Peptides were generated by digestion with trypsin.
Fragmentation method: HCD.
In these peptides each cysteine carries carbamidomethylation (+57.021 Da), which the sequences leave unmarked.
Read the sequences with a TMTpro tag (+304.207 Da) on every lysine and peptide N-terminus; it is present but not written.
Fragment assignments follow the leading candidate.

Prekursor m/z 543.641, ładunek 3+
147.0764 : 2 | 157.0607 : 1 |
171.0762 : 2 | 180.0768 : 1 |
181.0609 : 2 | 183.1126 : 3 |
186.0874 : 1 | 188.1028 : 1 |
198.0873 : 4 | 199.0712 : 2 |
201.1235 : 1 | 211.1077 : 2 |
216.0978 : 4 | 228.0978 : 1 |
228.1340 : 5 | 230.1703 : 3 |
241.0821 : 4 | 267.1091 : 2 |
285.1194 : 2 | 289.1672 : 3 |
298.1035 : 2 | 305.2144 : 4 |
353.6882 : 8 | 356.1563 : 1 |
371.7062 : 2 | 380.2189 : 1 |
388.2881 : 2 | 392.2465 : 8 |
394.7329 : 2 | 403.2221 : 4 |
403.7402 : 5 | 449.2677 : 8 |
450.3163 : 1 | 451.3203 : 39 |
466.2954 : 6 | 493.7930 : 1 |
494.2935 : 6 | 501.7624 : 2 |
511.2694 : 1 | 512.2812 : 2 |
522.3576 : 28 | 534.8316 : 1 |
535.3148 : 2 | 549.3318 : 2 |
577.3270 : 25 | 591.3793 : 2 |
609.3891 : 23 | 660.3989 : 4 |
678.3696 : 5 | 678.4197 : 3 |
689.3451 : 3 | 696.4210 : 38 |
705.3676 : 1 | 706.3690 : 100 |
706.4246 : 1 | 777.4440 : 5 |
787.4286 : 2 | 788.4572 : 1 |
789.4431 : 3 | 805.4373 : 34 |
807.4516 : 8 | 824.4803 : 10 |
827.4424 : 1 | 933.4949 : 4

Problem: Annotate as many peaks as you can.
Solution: y1 = 451.3203, y2 = 522.3576, y3 = 609.3891, y4 = 696.4210, y5 = 824.4803, b1 = 392.2465, b2 = 449.2677, b3 = 577.3270, b4 = 706.3690, b5 = 805.4373, b6 = 933.4949, y3-H2O = 591.3793, y5-NH3 = 807.4516, y5-H2O²⁺ = 403.7402, b4-NH3 = 689.3451, b5-H2O = 787.4286, a3 = 549.3318, a4 = 678.3696, a5 = 777.4440, internal GQ = 186.0874, internal QS-CO = 188.1028, internal QS-H2O = 198.0873, internal QS = 216.0978, internal VQ = 228.1340, whole tag = 305.2144

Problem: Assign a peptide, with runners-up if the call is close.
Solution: SGQEVQSSAK
Chance of being right: 99%

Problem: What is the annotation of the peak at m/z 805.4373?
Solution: m/z 805.4373 = b5; the first 5 residues (SGQEV), charge 1+.

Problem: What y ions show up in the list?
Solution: y1, y2, y3, y4 and y5.

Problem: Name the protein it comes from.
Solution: Keratin, type I cytoskeletal 9 (KRT9, P35527, Homo sapiens), residues 359 to 368.

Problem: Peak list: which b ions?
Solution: b1, b2, b3, b4, b5 and b6.